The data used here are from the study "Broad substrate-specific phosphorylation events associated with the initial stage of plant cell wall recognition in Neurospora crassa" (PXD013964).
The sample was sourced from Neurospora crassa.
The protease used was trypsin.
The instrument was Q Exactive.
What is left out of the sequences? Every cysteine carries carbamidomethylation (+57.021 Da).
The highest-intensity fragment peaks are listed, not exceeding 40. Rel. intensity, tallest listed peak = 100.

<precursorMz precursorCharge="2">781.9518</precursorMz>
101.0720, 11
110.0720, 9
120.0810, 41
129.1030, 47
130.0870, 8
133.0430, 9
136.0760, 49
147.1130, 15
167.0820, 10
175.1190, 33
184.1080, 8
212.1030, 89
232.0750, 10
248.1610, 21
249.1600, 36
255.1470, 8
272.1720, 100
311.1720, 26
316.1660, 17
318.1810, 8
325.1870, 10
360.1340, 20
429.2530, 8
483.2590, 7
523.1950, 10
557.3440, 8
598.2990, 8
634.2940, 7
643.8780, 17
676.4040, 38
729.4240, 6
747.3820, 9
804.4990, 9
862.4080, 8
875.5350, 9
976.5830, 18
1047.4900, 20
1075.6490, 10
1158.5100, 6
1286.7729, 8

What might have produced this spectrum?
YIPNVTAKPFAITK, 99%

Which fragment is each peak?
F immonium 120.0810
y1-H2O 129.1030
y1-NH3 130.0870
Y immonium 136.0760
y1 147.1130
y2 248.1610
a2 249.1600
internal-PNV 311.1720
internal-PFA 316.1660
internal-IPN 325.1870
internal-PFAI 429.2530
internal-PNVTA 483.2590
y12^2 643.8780
y6 676.4040
y7 804.4990
y8 875.5350
y9 976.5830
y10 1075.6490